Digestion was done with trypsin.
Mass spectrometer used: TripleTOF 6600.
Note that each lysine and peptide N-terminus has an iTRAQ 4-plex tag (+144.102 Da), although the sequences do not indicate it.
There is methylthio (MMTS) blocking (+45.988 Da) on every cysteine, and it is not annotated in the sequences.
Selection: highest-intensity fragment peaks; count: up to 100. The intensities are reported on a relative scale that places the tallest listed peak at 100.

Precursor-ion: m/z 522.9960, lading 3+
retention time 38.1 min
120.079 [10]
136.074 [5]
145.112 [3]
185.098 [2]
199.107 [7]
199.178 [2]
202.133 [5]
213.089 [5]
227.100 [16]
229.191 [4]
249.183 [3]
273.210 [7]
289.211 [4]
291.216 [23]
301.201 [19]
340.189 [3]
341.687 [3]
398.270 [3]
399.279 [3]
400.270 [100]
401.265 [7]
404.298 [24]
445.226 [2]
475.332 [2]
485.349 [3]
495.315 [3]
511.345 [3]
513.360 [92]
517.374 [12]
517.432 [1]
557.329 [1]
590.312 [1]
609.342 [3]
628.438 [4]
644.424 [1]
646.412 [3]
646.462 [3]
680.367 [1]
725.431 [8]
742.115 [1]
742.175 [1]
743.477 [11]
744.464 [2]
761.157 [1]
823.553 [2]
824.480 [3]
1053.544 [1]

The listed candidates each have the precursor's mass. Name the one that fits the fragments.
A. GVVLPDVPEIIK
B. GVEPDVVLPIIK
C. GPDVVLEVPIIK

The answer is A.

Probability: 99%
Labelled peaks: 400.27 b3; 513.36 b4; 404.30 y2; 291.22 y1; 301.20 b2; 517.37 y3; 743.48 y5; 725.43 b6; 213.09 int. PD; 202.13 b1; 340.19 int. PEI; 145.11 whole tag